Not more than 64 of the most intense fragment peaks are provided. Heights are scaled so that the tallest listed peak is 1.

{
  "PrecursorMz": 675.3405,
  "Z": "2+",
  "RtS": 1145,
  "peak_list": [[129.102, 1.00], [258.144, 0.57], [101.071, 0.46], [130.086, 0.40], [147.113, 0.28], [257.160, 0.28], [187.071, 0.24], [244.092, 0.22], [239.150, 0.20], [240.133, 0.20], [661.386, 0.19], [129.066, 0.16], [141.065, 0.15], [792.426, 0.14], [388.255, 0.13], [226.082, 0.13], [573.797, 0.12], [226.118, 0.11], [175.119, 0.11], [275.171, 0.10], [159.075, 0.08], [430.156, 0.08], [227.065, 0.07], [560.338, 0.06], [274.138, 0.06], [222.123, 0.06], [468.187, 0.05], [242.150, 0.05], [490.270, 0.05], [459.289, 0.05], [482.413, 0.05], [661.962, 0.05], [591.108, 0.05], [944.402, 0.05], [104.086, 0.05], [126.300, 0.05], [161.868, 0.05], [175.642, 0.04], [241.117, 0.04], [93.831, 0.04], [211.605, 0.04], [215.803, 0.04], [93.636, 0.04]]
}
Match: ADQDKMTTALQK
Assignment confidence: 99%
Modified residues: none; Calculated mass: 1348.6657 Da; Precursor mass error: +0.6 ppm; Intensity explained: 66%; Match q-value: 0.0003; Protein's organism: Priestia megaterium; Observed mass: 1348.666 Da
Marked peaks: 129.10 [y1-18], 258.14 [y2-17], 101.07 [Imm-Q], 130.09 [y1-17], 147.11 [y1], 257.16 [y2-18], 187.07 [b2], 661.39 [y6], 792.43 [y7], 388.26 [y3], 573.80 [y10-17^2+], 275.17 [y2], 159.08 [a2], 430.16 [b4], 560.34 [y5], 274.14 [internal TTA], 459.29 [y4]

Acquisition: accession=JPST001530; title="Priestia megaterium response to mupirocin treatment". Source species: Priestia megaterium NBRC 15308 = ATCC 14581. Conditions of this sample: strain: NBRC 15308 (ATCC 14581). Proteolysis: trypsin. Instrument of acquisition: Q Exactive.